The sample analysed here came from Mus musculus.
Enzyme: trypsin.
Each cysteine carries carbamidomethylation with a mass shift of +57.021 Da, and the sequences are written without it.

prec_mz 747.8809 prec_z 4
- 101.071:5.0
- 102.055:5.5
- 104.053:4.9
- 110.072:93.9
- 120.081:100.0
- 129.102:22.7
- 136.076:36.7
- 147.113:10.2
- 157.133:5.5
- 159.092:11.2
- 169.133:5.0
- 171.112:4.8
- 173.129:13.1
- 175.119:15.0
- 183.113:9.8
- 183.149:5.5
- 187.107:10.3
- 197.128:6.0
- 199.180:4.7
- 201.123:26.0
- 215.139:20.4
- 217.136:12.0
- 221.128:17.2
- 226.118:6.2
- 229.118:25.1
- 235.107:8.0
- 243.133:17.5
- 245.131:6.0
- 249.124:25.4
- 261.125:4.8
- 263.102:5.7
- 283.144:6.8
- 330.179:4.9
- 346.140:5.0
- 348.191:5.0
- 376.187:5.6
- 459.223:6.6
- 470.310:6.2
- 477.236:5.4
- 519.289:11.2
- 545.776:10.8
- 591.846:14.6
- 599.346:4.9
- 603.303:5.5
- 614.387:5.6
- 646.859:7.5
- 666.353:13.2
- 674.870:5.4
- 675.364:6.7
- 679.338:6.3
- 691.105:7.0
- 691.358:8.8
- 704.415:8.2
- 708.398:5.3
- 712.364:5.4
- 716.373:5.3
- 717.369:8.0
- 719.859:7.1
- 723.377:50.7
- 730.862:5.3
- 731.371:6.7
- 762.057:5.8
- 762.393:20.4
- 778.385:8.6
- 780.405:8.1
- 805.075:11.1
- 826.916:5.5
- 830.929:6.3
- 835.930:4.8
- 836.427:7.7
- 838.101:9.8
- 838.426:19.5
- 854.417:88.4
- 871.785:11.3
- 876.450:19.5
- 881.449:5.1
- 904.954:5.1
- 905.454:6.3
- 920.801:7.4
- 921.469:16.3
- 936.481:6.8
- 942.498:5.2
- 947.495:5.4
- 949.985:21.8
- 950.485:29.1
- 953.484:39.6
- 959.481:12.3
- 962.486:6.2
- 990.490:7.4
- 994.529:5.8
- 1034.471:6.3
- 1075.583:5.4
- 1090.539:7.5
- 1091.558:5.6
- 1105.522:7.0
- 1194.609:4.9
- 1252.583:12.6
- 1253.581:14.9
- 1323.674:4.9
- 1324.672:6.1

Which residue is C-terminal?
It is arginine (R).

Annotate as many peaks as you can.
mz,ion
175.119,y1
519.289,y5
666.353,y6
723.377,y7
854.417,y8
953.484,y9
1090.539,y10
545.776,y10++
717.369,y13++
838.426,y15++
716.373,y19+++
762.057,y20+++
805.075,y21+++
838.101,y22+++
871.785,y23+++
920.801,y24+++
229.118,b2
376.187,b3
477.236,b4
778.385,b13++
826.916,b14++
876.450,b15++
949.985,b16++
679.338,b17+++
712.364,b18+++
459.223,b4-H2O
201.123,a2
348.191,a3
169.133,PV-CO internal
187.107,SV internal
197.128,PV internal
215.139,IE-CO internal
221.128,FT-CO internal
235.107,FS internal
243.133,IE internal
249.124,FT internal
263.102,DF internal
470.310,SLRI internal
102.055,Imm-E
104.053,Imm-M
110.072,Imm-H
120.081,Imm-F
950.485,b16++ M+1

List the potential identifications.
LDFTVEHDSLRIEPVFHVMGFSVTGR 99%

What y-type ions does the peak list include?
y1, y5, y6, y7, y8, y9, y10, y13, y15, y19, y20, y21, y22, y23 and y24.

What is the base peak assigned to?
The peak at m/z 120.081 is the ion Imm-F, which here means the immonium ion of phenylalanine.

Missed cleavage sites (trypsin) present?
The enzyme failed to cut after R11, giving a count of 1.